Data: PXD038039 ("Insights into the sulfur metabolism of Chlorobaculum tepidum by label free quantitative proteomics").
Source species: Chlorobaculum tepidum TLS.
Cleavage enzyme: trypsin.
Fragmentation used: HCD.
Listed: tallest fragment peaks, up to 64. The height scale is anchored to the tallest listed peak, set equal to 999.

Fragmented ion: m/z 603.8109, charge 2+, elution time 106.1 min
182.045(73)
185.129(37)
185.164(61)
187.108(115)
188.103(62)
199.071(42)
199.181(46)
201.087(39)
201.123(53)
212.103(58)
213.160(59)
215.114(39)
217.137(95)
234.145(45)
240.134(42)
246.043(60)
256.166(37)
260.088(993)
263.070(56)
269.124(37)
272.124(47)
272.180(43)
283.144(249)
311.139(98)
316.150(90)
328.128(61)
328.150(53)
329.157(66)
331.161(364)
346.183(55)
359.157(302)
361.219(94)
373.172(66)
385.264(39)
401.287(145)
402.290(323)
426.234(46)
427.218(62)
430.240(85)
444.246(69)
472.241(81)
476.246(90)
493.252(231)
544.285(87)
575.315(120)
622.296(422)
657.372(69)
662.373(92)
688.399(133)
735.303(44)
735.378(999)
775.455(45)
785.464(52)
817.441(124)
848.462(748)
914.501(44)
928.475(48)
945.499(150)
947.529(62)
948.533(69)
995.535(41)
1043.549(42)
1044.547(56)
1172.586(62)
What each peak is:
m/z 346.18: y3
m/z 493.25: y4
m/z 622.30: y5
m/z 735.38: y6
m/z 848.46: y7
m/z 947.53: y8
m/z 260.09: b3
m/z 359.16: b4
m/z 472.24: b5
m/z 215.11: y2-NH3
m/z 329.16: y3-NH3
m/z 1044.55: y9-H2O
m/z 331.16: a4
m/z 444.25: a5
m/z 185.16: internal VI-CO
m/z 213.16: internal VI
m/z 272.12: internal GDV
m/z 948.53: y8 M+1
Shortlist:
#1 SGDVILEFNGR (0.99)
Modified residues: none | Chemical formula: C52H83N15O18 | Theoretical neutral mass: 1205.6041 Da | Precursor mass error: +2.6 ppm | Explained intensity: 57% | Cleavages seen: 6 of 10 | From protein: Serine protease (CT1447, Q8KCH4) | Location: 346-356 | Species: Chlorobaculum tepidum | Precursor neutral mass: 1205.607 Da | Order taken from the database: S1-D3, N9-R11
Apparently also in the isolation window: YFAAIAEEEKINPASR/3 at m/z 603.65, with b2 311.14, y4 430.24, y5 544.29, y6 657.37, y7 785.46, y8 914.50, y9 1043.55, y10 1172.59